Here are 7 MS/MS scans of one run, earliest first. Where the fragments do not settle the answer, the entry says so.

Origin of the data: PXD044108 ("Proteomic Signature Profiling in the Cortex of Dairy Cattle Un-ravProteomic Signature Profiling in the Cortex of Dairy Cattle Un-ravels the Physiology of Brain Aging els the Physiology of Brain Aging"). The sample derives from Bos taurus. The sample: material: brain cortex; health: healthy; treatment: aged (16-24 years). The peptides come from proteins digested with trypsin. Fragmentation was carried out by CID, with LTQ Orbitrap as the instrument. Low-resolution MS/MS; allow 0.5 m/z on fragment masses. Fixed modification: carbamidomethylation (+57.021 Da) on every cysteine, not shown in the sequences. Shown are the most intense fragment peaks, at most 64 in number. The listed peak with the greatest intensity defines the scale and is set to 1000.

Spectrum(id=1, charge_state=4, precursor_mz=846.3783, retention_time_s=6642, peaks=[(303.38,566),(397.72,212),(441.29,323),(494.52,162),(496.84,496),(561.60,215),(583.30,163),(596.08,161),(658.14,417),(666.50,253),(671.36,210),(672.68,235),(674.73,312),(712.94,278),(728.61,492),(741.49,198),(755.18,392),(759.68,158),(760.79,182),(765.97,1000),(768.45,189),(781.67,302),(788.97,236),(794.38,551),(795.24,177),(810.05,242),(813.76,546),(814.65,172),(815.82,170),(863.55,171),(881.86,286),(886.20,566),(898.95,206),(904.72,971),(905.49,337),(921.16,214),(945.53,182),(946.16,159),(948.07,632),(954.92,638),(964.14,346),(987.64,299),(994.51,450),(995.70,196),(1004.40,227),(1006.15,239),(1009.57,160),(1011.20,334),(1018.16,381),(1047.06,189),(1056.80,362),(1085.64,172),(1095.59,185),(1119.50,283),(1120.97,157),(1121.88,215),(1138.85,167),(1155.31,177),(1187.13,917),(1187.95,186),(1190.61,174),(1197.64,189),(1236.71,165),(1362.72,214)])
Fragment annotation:
303.38 y_2
441.29 y_8++
666.50 y_5
671.36 b_6
674.73 y_18+++
728.61 y_13++
755.18 y_20+++
794.38 y_7
795.24 y_7 iso1
863.55 y_8-H2O or b_22+++
886.20 y_16++
904.72 y_23+++
954.92 y_17++ or b_16-H2O++
964.14 b_16++
1004.40 b_8
1009.57 y_9
1011.20 y_18++
1119.50 b_9
1187.13 b_20++
1236.71 y_11-NH3
Sequence: MTVAHMWFDNQIHEADTTEDQSGATFDKR selected as M+1
Estimated confidence: 0.50
Also possible: MTVAHMWFDNQIHEADTTEDQ[Deamidated]SGATFDKR 0.20; MTVAHMWFDN[Deamidated]QIHEADTTEDQSGATFDKR 0.10; MTVAHMWFDNQ[Deamidated]IHEADTTEDQSGATFDKR 0.05; anything else 0.15
Species: Bos taurus

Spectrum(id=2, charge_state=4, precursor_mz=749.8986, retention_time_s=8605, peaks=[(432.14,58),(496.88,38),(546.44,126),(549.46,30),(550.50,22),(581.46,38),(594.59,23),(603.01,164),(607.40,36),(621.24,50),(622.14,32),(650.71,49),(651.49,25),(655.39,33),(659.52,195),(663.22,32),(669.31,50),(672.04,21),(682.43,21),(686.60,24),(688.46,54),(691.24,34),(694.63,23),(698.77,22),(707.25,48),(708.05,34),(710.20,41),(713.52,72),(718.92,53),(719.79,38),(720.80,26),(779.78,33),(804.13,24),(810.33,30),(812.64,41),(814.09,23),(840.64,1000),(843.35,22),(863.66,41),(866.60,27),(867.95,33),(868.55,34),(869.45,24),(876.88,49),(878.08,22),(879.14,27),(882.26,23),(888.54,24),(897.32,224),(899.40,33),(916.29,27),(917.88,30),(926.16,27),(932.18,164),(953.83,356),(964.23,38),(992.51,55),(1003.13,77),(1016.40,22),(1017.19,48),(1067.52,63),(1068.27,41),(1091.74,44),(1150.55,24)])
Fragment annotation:
546.44 b_11++
603.01 b_12++
659.52 b_13++
840.64 y_17++
863.66 b_9
897.32 y_18++
953.83 y_19++
992.51 b_10
1091.74 b_11
Sequence: HIADLAGNAEVILPVPAFNVIN[Deamidated]GGSHAGNK
Estimated confidence: 0.55
Also possible: HIADLAGNAEVILPVPAFNVINGGSHAGN[Deamidated]K 0.15; HIADLAGNAEVILPVPAFN[Deamidated]VINGGSHAGNK 0.10; anything else 0.20
Same sequence; the site is what is uncertain.
Species: Bos taurus

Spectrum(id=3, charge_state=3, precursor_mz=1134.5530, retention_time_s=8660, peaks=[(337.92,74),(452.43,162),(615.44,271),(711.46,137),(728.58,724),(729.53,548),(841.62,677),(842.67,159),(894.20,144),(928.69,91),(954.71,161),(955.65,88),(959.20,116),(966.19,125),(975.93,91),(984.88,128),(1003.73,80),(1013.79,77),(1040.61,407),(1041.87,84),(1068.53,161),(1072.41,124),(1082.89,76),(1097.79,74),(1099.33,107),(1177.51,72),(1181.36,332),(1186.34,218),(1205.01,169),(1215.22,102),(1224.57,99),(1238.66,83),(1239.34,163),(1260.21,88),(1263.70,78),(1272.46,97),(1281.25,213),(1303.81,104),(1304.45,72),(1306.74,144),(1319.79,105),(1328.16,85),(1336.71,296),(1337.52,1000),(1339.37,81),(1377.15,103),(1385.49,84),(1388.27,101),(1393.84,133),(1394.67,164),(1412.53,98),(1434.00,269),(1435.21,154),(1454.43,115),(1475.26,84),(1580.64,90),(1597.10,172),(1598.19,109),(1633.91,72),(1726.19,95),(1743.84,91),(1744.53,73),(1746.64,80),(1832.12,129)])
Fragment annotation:
452.43 y_3
615.44 y_4
711.46 b_7-H2O or y_5-NH3
728.58 y_5
841.62 y_6
842.67 y_6 iso1
954.71 y_7
955.65 y_7 iso1
1013.79 b_19++
1040.61 b_10
1097.79 y_18++
1181.36 y_20++
1224.57 b_23++
1239.34 y_21++
1272.46 b_24-H2O++
1281.25 b_24++
1319.79 y_10
1337.52 y_23++
1385.49 b_26-H2O++
1394.67 b_26++
1434.00 y_12
1580.64 y_28++
Sequence: IEGSDKVPVDPATYGQ[Deamidated]FYGGDSYIILYNYR
Estimated confidence: 0.70
Also possible: IEGSDKVPVDPATYGQFYGGDSYIILYNYR selected as M+1 0.25
Deamidation and a 13C precursor both add about 1 Da.
Species: Bos taurus

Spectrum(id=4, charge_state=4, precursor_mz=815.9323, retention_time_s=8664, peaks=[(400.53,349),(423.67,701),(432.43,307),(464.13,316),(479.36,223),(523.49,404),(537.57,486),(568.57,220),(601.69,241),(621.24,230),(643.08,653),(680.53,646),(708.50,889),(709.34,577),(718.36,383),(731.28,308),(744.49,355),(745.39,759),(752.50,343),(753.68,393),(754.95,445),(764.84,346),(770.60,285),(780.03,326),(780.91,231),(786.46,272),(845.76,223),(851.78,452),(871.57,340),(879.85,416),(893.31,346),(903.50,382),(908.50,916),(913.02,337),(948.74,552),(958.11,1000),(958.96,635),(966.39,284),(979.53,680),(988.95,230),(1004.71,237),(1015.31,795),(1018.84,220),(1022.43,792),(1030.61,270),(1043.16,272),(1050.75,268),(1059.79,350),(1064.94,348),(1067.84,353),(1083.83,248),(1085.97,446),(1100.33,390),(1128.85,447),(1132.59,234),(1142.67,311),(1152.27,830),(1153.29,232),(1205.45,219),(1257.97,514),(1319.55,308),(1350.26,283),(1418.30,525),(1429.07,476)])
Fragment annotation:
479.36 b_4-NH3
537.57 b_9++
568.57 b_15+++
601.69 b_10++
708.50 b_6
745.39 b_13++
752.50 y_6
753.68 b_20+++
845.76 b_7 or y_22-H2O+++
908.50 b_16++
958.11 b_17++
979.53 y_17++
1022.43 b_18++
1152.27 y_20++
1319.55 b_23++
Sequence: LERPVIHIDQ[Deamidated]TGENVLVETLNHELYEAK
Estimated confidence: 0.60
Also possible: LERPVIHIDQTGEN[Deamidated]VLVETLNHELYEAK 0.15; anything else 0.25
Same sequence; the site is what is uncertain.

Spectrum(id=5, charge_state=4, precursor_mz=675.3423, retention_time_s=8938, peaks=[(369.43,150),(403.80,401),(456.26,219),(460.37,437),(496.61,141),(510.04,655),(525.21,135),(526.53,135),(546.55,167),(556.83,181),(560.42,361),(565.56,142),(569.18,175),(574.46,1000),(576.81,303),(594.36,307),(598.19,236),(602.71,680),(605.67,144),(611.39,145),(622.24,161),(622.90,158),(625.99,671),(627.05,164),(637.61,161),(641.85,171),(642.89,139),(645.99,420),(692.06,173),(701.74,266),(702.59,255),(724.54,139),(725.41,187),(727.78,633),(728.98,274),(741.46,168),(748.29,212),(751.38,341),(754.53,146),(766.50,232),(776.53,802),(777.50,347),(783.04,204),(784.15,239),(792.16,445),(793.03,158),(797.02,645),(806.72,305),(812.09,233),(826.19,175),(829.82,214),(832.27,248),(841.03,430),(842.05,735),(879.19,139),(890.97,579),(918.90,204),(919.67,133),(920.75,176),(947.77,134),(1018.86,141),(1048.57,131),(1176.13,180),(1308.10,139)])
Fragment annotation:
403.80 b_7++
456.26 y_3
460.37 b_8++
510.04 b_9++
526.53 y_10-H3PO4++
574.46 b_10++
594.36 y_16+++
741.46 y_6
766.50 b_14-H2O++
776.53 y_14++
792.16 y_15-H3PO4++
826.19 b_15++
841.03 y_15++
1048.57 y_9
Sequence: VIHDHFGIVEGLMTTVHAITAT[Phospho]QK
Estimated confidence: 0.55
Also possible: VIHDHFGIVEGLMTTVHAIT[Phospho]ATQK 0.30; VIHDHFGIVEGLMT[Phospho]TVHAITATQK 0.05; VIHDHFGIVEGLMTT[Phospho]VHAITATQK 0.05
Same sequence; the site is what is uncertain.
Species: Bos taurus

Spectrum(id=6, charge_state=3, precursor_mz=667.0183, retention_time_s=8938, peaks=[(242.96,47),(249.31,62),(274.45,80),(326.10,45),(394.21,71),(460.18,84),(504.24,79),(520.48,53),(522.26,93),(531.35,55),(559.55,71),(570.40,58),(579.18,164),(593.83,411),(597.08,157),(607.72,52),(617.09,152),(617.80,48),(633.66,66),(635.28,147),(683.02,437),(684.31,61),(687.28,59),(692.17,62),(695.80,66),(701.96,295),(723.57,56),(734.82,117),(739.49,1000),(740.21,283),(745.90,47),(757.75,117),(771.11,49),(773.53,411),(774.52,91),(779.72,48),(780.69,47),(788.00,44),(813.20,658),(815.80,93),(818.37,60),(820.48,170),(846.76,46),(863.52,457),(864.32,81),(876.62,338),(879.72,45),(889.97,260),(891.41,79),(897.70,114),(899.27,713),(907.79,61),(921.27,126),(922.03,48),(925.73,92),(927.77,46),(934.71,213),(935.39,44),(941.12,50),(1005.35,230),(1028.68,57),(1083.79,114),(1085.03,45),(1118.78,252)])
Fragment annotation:
504.24 b_5-H2O
522.26 b_5
597.08 y_10++
635.28 b_6
683.02 y_12++
739.49 y_13++
813.20 y_14++
820.48 y_6
863.52 y_15++
889.97 y_16-H2O++
899.27 y_16++
925.73 y_17-H2O++
934.71 y_17++
Sequence: MAATFIGN[Deamidated]STAIQELFKR
Estimated confidence: 0.65
Also possible: MAATFIGNSTAIQ[Deamidated]ELFKR 0.25
Same sequence; the site is what is uncertain.
Species: Bos taurus

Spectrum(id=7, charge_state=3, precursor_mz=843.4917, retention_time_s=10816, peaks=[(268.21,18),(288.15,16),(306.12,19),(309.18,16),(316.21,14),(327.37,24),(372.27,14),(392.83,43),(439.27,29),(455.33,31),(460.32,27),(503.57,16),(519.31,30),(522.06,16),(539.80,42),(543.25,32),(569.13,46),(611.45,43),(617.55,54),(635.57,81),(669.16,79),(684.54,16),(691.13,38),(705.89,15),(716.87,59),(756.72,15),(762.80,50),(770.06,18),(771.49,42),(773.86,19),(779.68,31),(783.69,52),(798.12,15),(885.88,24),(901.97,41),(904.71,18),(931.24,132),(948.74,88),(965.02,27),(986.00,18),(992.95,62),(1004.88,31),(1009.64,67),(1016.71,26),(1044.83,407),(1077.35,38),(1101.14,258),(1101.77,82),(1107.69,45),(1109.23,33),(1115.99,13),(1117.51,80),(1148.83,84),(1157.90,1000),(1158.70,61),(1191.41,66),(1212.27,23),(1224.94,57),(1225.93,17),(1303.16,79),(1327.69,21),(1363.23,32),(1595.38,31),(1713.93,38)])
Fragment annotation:
327.37 b_3
783.69 b_7
885.88 y_8
1009.64 b_9
1016.71 y_9
1044.83 y_19++
1101.14 y_20++
1148.83 y_21-H2O++
1157.90 y_21++
1191.41 b_22++
1303.16 y_12
Sequence: NVLIVEDIIDTGKTMQTLLALVK selected as M+1
Estimated confidence: 0.99
Also possible: nothing close
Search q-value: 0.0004
Order taken from the database: N1-V2, V5-D7, D10-T11, G12-T14, Q16-V22